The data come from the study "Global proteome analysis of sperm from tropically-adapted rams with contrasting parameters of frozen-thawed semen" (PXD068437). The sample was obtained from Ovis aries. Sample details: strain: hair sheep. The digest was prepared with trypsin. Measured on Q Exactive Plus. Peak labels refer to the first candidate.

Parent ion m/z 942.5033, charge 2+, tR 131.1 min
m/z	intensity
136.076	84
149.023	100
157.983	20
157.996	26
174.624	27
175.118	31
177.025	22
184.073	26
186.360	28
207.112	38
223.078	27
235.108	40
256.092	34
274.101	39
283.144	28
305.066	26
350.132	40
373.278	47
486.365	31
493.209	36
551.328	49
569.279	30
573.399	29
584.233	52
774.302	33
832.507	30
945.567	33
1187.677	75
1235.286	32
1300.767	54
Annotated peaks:
| m/z | ion |
|---|---|
| 373.28 | y(3) |
| 486.37 | y(4) |
| 573.40 | y(5) |
| 945.57 | y(9) |
| 1187.68 | y(11) |
| 1300.77 | y(12) |
| 274.10 | b(3) |
| 584.23 | b(5) |
| 256.09 | b(3)-H2O |
| 207.11 | internal SF-CO |
| 235.11 | internal SF |
| 350.13 | internal DSF |
| 136.08 | Y immonium |
Peptide call: ADSFYIIESGEVSILIK - strong, 90%
Modifications: none
Elemental formula: C87H138N18O28
Precursor mass error: -0.4 ppm
Share of listed intensity explained: 51%
Bond coverage: 7 of 16